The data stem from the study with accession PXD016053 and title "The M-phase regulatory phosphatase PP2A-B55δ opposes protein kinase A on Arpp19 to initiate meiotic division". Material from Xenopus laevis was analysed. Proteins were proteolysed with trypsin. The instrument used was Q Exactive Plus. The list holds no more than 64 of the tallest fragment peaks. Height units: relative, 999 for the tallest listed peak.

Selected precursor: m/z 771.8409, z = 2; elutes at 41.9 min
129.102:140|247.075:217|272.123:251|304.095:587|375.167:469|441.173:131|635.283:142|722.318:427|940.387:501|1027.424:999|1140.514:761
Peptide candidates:
1. MDGVLSSMSSMNQR (99%)
Modifications: none | Elemental formula: C59H103N19O23S3 | Error: +2.3 ppm | Matched intensity: 84% | Cleavages seen: 7 of 13 | Source protein: DCC-interacting protein 13-beta (appl2.L, Q642Q2) | Residues: 222-235 | Organism: Xenopus laevis | Precursor neutral mass: 1541.667 Da | Residues whose order the peaks leave open: M1-D2, S7-M8, S10-R14
Annotation: [(635.283, "y5"), (722.318, "y6"), (940.387, "y8"), (1027.424, "y9"), (1140.514, "y10"), (247.075, "b2"), (304.095, "b3"), (272.123, "int. DGV")]